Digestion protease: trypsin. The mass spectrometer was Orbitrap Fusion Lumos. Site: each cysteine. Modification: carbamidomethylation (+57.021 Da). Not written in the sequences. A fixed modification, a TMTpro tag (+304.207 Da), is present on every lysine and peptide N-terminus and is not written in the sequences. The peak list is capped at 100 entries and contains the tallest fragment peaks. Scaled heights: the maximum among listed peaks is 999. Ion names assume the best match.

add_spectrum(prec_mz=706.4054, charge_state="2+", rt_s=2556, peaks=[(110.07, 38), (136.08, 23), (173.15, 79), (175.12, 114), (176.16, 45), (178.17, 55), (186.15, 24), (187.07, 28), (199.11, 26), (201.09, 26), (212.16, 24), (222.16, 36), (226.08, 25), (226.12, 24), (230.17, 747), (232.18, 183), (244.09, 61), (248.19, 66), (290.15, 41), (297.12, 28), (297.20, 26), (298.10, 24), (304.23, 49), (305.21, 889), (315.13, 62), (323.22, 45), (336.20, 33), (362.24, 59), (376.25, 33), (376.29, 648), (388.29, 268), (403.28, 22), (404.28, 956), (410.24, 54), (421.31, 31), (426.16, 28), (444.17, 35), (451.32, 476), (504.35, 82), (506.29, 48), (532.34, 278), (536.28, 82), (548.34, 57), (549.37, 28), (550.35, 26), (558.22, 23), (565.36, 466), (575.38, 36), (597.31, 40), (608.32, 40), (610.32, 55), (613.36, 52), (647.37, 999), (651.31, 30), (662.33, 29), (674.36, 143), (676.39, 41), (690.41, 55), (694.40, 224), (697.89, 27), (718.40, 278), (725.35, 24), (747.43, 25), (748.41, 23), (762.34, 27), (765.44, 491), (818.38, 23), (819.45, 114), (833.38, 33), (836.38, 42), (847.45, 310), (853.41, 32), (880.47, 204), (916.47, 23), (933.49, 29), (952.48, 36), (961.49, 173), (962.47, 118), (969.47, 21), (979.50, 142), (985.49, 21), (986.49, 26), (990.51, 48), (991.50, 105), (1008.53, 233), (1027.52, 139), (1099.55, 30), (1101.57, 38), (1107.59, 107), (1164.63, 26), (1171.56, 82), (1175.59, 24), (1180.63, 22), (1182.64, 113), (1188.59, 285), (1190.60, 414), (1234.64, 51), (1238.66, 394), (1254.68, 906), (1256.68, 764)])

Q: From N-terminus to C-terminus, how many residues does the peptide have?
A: 7 residues long.

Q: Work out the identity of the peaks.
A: 187.07 internal-DA, 201.09 internal-AE, 244.09 internal-QD, 305.21 intact tag, 315.13 internal-QDA, 376.29 a1, 404.28 b1, 444.17 internal-QDAE, 451.32 y1, 504.35 a2, 532.34 b2, 548.34 y2-NH3, 565.36 y2, 647.37 b3, 676.39 y3-H2O, 690.41 a4, 694.40 y3, 697.89 p-NH3++, 718.40 b4, 747.43 y4-H2O, 748.41 y4-NH3, 765.44 y4, 819.45 a5, 847.45 b5, 880.47 y5, 933.49 a6, 961.49 b6, 990.51 y6-H2O, 991.50 y6-NH3, 1008.53 y6

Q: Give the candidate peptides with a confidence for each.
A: VQDAENK
Confidence: 0.99

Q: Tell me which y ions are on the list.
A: y1, y2, y3, y4, y5 and y6.